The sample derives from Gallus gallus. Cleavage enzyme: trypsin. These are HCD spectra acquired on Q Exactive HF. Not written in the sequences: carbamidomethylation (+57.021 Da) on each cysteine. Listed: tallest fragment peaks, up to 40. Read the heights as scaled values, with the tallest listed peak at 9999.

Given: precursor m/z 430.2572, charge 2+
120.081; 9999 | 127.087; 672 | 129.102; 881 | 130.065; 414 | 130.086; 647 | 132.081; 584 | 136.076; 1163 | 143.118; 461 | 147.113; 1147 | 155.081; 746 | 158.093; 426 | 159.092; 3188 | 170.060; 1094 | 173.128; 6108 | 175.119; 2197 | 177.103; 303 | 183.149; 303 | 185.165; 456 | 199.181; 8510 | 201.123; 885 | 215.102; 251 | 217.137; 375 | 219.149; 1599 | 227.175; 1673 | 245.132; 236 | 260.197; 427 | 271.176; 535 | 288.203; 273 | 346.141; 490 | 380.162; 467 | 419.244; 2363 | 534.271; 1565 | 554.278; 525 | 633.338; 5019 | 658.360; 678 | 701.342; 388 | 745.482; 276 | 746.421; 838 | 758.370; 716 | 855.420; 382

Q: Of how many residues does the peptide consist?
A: A total of 7 residues.

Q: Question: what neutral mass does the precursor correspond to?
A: 858.500 Da, from (m/z − 1.00728) × 2.

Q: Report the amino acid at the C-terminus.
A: R, arginine.

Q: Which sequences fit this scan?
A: LIVDMIR
P(correct): 99%

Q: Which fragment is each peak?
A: y1-NH3 158.093, y1 175.119, a2 199.181, b2 227.175, y2-NH3 271.176, y2 288.203, internal VDM 346.141, y3 419.244, y4 534.271, y5 633.338, y6 746.421

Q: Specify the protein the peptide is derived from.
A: IQ motif containing GTPase activating protein 2 (IQGAP2, A0A8V0Y7K9), residues 1389 to 1395.

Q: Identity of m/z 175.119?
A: You are looking at y1 at m/z 175.119, which corresponds to the last residue (R), charge 1+.